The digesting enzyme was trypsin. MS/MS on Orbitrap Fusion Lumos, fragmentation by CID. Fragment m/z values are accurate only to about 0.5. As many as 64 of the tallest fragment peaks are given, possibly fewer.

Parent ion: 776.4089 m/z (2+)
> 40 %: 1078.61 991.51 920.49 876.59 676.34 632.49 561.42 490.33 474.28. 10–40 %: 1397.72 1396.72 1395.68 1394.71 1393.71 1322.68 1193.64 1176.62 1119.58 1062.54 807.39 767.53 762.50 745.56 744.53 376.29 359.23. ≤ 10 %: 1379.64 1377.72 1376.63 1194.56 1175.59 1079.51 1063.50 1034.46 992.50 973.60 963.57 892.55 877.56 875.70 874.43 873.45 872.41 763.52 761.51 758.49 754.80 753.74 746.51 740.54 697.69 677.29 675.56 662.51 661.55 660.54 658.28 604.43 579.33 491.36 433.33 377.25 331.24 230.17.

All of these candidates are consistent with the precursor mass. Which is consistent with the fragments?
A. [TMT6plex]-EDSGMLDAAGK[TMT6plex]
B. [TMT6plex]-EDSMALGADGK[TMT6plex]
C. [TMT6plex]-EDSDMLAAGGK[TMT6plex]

Select C ([TMT6plex]-EDSDMLAAGGK[TMT6plex]). For the b and y ions, the match counts are 10 for A, 13 for B and 18 for C.

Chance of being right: 99%
Interpreted peaks: 331.24: a1, 359.23: b1, 376.29: y1, 377.25: y1 M+1, 433.33: y2, 474.28: b2, 490.33: y3, 491.36: y3 M+1, 561.42: y4, 632.49: y5, 658.28: b4-H2O, 676.34: b4, 677.29: b4 M+1, 745.56: y6, 746.51: y6 M+1, 767.53: prec-H2O++, 807.39: b5, 876.59: y7, 877.56: y7 M+1, 892.55: a6, 920.49: b6, 963.57: a7, 991.51: y8 or b7, 1034.46: a8, 1062.54: b8, 1063.50: b8 M+1, 1078.61: y9, 1079.51: y9 M+1, 1119.58: b9, 1175.59: y10-H2O, 1176.62: b10, 1193.64: y10, 1194.56: y10 M+1